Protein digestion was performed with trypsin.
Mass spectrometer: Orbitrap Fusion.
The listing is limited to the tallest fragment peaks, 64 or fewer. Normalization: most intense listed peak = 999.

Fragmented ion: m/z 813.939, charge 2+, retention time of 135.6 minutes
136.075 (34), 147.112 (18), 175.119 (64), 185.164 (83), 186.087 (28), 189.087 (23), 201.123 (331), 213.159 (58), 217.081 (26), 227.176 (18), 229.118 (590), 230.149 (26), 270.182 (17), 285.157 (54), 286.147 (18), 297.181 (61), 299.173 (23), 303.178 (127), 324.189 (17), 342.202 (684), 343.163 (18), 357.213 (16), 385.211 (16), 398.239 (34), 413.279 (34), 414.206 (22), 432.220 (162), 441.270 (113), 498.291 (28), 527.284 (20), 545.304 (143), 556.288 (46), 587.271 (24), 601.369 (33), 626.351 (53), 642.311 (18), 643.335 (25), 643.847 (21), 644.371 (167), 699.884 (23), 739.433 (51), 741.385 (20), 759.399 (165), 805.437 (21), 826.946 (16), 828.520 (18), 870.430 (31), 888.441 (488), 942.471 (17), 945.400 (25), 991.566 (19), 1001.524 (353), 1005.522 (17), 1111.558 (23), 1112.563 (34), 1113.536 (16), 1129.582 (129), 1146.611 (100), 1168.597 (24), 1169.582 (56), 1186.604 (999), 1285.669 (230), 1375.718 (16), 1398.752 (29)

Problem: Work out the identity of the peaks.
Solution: {"y1": 175.12, "y2": 303.18, "y3": 432.22, "y4": 545.30, "y5": 644.37, "y6": 759.40, "y7": 888.44, "y8": 1001.52, "y9": 1129.58, "y10": 1186.60, "y11": 1285.67, "y11²⁺": 643.34, "y12": 1398.75, "y12²⁺": 699.88, "b2": 229.12, "b3": 342.20, "b4": 441.27, "b5": 498.29, "b6": 626.35, "b7": 739.43, "y2-NH3": 286.15, "y3-H2O": 414.21, "y6-H2O": 741.39, "y7-H2O": 870.43, "y9-NH3": 1112.56, "y9-H2O²⁺": 556.29, "y10-H2O": 1168.60, "y10-NH3": 1169.58, "b3-H2O": 324.19, "a2": 201.12, "internal LV-CO": 185.16, "internal GQ": 186.09, "internal LV": 213.16, "internal IL": 227.18, "internal LVG": 270.18, "internal VGQ": 285.16, "internal GQI": 299.17, "internal LVGQ": 398.24}

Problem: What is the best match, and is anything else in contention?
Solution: DILVGQIEDVIEQR
Assignment confidence: confident, 99%

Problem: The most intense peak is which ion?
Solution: The signal at m/z 1186.604 is annotated y10: the last 10 residues (GQIEDVIEQR), charge 1+.

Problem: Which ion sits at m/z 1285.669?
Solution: m/z 1285.669 = y11; the last 11 residues (VGQIEDVIEQR), charge 1+.

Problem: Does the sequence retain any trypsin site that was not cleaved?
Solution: The peptide contains none.